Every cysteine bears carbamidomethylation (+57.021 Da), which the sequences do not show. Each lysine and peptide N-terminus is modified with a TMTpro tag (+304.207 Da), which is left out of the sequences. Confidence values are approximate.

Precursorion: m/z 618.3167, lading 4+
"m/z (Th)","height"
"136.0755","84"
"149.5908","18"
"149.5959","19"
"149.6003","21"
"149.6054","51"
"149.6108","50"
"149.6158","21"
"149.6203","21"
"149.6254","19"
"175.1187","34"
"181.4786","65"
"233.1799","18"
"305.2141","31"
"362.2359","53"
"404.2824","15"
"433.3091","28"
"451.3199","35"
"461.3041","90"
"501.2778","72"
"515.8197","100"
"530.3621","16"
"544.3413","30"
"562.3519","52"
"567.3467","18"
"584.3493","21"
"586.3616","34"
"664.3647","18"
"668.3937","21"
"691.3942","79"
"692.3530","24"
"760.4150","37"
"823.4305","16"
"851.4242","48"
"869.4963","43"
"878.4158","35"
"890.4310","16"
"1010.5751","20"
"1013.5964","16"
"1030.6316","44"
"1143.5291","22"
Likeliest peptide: GVTECYECHPKPTQR
Posterior probability: 0.99
Modifications: only the fixed ones
Chemical formula: C93[13C]14H170N26[15N]4O32S2
Theoretical neutral mass: 2469.2390 Da
Precursor error: -0.5 ppm
Intensity explained: 60%
Backbone bonds with an ion: 10 of 14
Observed mass: 2469.238 Da
Assigned peaks: 175.1187 = y1; 501.2778 = y4; 1030.6316 = y6; 515.8197 = y6^2+; 584.3493 = y7^2+; 664.3647 = y8^2+; 890.4310 = y11^2+; 362.2359 = b1; 461.3041 = b2; 562.3519 = b3; 691.3942 = b4; 851.4242 = b5; 1143.5291 = b7; 1013.5964 = y6-NH3; 544.3413 = b3-H2O; 433.3091 = a2; 823.4305 = a5; 530.3621 = internal-PK; 136.0755 = immonium Y; 305.2141 = whole tag

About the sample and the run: Species listed for the study: Homo sapiens and Mus musculus. Sample details: run type: fraction series; material: hippocampus; tmt channels: wild type and Crbn knockout mice (4 each); fraction: 4. Protease for the digest: trypsin. For these measurements the instrument was Orbitrap Eclipse and fragmentation was done by HCD.